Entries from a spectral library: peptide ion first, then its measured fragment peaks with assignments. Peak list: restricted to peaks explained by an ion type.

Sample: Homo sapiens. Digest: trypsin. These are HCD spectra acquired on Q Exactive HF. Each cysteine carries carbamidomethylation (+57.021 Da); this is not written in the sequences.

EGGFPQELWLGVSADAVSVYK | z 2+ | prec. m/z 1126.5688
```
- 159.092 / 31.0 "W immonium"
- 244.093 / 13.0 "b3"
- 310.177 / 16.6 "y2"
- 355.162 / 59.7 "internal-PQE"
- 468.248 / 44.6 "internal-PQEL"
- 496.281 / 36.6 "y4"
- 654.327 / 16.1 "internal-PQELW"
- 666.386 / 21.8 "y6"
- 852.455 / 16.1 "y8"
- 931.481 / 14.5 "y17²⁺"
- 939.480 / 52.2 "y9"
- 1038.551 / 17.5 "y10"
- 1044.486 / 13.4 "b9"
- 1095.569 / 100.0 "y11"
- 1117.545 / 14.1 "p-H2O²⁺"
- 1157.574 / 14.2 "b10"
- 1208.656 / 67.1 "y12"
- 1394.738 / 62.3 "y13"
- 1507.815 / 22.6 "y14"
- 1508.828 / 23.1 "y14 isotope"
- 1636.883 / 16.0 "y15"
- 1861.993 / 16.0 "y17"
```
Estimated confidence: firm